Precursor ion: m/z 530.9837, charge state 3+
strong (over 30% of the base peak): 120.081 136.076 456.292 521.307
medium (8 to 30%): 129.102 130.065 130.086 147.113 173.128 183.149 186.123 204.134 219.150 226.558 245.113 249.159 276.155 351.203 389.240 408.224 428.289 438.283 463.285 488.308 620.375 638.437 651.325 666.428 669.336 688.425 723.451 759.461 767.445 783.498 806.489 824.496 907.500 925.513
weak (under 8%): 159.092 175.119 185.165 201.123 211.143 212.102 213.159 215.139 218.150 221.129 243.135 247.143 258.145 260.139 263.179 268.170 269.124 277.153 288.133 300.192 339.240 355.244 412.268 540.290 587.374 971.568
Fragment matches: {"147.11": "y1", "204.13": "y2", "351.20": "y3", "408.22": "y4", "521.31": "y5", "620.38": "y6", "767.45": "y7", "925.51": "y9", "355.24": "b3", "456.29": "b4", "666.43": "b6", "723.45": "b7", "824.50": "b8", "971.57": "b9", "129.10": "y1-H2O", "130.09": "y1-NH3", "186.12": "y2-H2O", "907.50": "y9-H2O", "120.08": "b2-NH3^2+", "438.28": "b4-H2O", "268.17": "b5-H2O^2+", "806.49": "b8-H2O", "638.44": "a6", "173.13": "int VT-CO", "183.15": "int PL-CO", "185.17": "int VI-CO", "201.12": "int VT", "211.14": "int PL", "213.16": "int VI", "219.15": "int FV-CO", "247.14": "int FV", "300.19": "int VVT"}
Sequence: RVVTPLGTFVIGFGK
Match confidence: high
Molecular formula: C76H123N19O18
Precursor error: -0.0 ppm
Share of listed intensity explained: 56%
Backbone bonds with an ion: 11 of 14
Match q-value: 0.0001
Organism: Fervidobacterium pennivorans

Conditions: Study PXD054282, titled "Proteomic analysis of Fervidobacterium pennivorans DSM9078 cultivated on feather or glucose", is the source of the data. Organism: Fervidobacterium pennivorans DSM 9078. Experimental condition: strain: DSM 9078; genome: CP003260. Proteolysis was carried out with trypsin. The mass spectrometer was Orbitrap Exploris 480.